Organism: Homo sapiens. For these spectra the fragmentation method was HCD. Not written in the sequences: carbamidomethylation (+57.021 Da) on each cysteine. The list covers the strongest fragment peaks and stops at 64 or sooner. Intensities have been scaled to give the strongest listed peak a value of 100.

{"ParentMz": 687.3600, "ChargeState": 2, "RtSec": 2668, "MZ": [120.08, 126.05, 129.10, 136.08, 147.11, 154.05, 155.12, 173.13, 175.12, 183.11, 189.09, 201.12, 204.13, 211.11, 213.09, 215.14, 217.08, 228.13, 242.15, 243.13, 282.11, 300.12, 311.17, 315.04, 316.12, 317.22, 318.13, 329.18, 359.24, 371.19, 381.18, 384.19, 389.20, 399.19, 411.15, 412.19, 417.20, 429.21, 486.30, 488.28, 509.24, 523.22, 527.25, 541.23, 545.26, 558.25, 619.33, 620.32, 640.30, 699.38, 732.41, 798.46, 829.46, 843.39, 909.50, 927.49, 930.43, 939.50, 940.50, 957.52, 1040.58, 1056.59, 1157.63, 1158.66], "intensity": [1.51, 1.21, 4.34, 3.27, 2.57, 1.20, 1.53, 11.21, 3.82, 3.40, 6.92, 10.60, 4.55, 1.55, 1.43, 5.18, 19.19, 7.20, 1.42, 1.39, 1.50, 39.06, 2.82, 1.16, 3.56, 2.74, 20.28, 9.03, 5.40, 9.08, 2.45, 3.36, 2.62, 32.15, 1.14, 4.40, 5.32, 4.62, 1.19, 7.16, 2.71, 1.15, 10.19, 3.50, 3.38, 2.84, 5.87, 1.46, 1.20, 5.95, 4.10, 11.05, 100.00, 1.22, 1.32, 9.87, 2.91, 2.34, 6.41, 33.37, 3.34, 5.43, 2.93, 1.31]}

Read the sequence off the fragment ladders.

In neutral form, the 2+ precursor at m/z 687.3600 has a mass of 1372.705 Da.

Stepping through the y ions from the C-terminus, beginning from water plus a proton (19.018):
y1 175.12: +156.10 = R
y3 359.24: +184.12 = a mass that would fit A + L/I
y4 488.28: +129.04 = E
y5 619.33: +131.05 = M
y6 732.41: +113.08 = L/I
y7 829.46: +97.05 = P
y8 957.52: +128.06 = Q
y9 1056.59: +99.07 = V
y10 1157.63: +101.04 = T
From the last y ion up to MH+: 216.08 = a mass that would fit D + T, or E + S

b ladder as read from the N-terminus, with a proton (1.007) as the base:
b2 217.08: +216.07 = a mass that would fit D + T, or E + S
b3 318.13: +101.05 = T
b4 417.20: +99.07 = V
b5 545.26: +128.06 = Q

That gives <216.07>TVQPLME<184.12>R; these steps do not settle the rest. Leu and Ile weigh the same, so both are written L.

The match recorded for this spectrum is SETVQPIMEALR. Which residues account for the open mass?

The gap of 216.07 is SE, calculated 216.075.
The gap of 184.12 is AL, calculated 184.121.
Calculated mass 1372.702 Da; observed 1372.705 Da.

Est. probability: 99%
Interpreted peaks:
* 829.46 = y7
* 300.12 = b3-H2O
* 957.52 = y8
* 399.19 = b4-H2O
* 318.13 = b3
* 217.08 = b2
* 173.13 = internal TV-CO
* 201.12 = internal TV
* 527.25 = b5-H2O
* 329.18 = internal TVQ
* 228.13 = internal VQ
* 488.28 = y4
* 189.09 = a2
* 940.50 = y8-NH3
* 619.33 = y5
* 1056.59 = y9
* 359.24 = y3
* 417.20 = b4
* 732.41 = y6
* 175.12 = y1
* 183.11 = internal TV-H2O
* 545.26 = b5
* 1157.63 = y10
* 311.17 = internal TVQ-H2O
* 389.20 = a4
* 939.50 = y8-H2O